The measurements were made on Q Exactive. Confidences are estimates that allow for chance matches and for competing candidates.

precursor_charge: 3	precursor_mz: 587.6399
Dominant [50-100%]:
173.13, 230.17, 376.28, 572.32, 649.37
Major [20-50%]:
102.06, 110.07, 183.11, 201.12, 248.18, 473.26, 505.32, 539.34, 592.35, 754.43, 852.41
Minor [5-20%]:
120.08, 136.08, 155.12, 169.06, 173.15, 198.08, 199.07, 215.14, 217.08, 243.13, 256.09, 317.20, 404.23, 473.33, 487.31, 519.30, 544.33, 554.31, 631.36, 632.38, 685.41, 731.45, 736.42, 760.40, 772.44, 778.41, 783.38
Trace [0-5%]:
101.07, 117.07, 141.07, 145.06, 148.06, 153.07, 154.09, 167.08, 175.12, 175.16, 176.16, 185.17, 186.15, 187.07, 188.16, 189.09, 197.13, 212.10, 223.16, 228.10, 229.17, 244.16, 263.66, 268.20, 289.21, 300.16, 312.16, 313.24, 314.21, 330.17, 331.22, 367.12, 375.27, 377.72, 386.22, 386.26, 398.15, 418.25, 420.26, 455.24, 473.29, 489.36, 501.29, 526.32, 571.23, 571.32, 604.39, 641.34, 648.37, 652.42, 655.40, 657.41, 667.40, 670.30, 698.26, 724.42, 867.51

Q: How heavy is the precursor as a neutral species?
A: The neutral mass is 1759.898 Da, from (m/z − 1.00728) × 3.

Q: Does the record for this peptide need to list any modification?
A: Reportable modification: yes; a TMT 6/10/11-plex tag on the N-terminus, phosphorylation on S3 and a TMT 6/10/11-plex tag on K12.

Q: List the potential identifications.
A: [TMT6plex]-SSS[Phospho]VLSLEGSEK[TMT6plex] 95%

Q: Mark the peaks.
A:
immonium E 102.06
internal GS-CO 117.07
internal GS 145.06
internal EG-H2O 169.06
internal LS-CO 173.13
internal LS-H2O 183.11
internal EG 187.07
internal SE-CO 189.09
internal SE-H2O 199.07
internal LS 201.12
internal LE-CO 215.14
internal SE 217.08
tag ion 230.17
internal LE 243.13
y2-H2O²⁺ 244.16
a1 289.21
internal LEG 300.16
internal SLE-H2O 312.16
internal LSL 314.21
b1 317.20
internal SLE 330.17
y1 376.28
b2-H2O 386.22
b2 404.23
b3-H3PO4 473.26
y2-H2O 487.31
y2 505.32
b3 571.23
b4-H3PO4 572.32
y3 592.35
y4-H2O 631.36
y4 649.37
b4 670.30
b5-H3PO4 685.41
y5-H2O 760.40
b6-H3PO4 772.44
y5 778.41
b5 783.38
b6-H2O 852.41